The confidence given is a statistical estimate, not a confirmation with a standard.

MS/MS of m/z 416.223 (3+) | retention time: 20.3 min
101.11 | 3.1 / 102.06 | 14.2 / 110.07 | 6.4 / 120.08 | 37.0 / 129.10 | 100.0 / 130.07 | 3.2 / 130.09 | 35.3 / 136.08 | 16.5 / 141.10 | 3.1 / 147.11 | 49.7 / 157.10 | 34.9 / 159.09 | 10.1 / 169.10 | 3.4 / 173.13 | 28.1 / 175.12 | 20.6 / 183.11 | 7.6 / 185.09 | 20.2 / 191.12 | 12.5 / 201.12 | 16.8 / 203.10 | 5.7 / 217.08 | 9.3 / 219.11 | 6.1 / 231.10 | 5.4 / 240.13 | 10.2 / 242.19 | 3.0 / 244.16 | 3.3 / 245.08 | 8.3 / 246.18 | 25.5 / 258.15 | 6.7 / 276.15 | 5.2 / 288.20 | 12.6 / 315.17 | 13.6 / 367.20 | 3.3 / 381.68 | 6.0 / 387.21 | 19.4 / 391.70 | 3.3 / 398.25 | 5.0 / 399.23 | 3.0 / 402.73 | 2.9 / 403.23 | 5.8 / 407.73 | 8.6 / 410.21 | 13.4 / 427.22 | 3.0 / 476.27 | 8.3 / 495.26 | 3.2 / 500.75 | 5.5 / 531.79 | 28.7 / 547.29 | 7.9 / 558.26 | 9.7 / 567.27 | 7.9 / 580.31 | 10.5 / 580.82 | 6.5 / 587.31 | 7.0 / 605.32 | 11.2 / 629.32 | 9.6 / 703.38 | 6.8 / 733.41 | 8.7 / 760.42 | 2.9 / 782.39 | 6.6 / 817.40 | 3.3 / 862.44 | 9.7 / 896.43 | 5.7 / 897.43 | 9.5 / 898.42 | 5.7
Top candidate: SPSLEKETEVK
Assignment confidence: 0.99
Also possible: none found
PTMs: none | Share of listed intensity explained: 52% | Cleavages seen: 8 of 10 | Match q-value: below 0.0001 | Neutral mass: 1245.647 Da
Assigned peaks:
129.10: y1-H2O
147.11: y1
130.09: y1-NH3
157.10: a2
531.79: y9 2+
246.18: y2
185.09: b2
387.21: y10 3+
102.06: imm. E
410.21: parent-H2O 3+
605.32: y5
580.31: y10 2+
862.44: y7
733.41: y6
476.27: y4
587.31: y5-H2O
367.20: y6 2+
101.11: imm. K
427.22: internal PSLE

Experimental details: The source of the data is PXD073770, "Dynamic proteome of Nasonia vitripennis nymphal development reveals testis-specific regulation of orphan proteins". The sample analysed here came from Nasonia vitripennis. The protein sample was treated with trypsin for digestion. Instrument used: Q Exactive HF.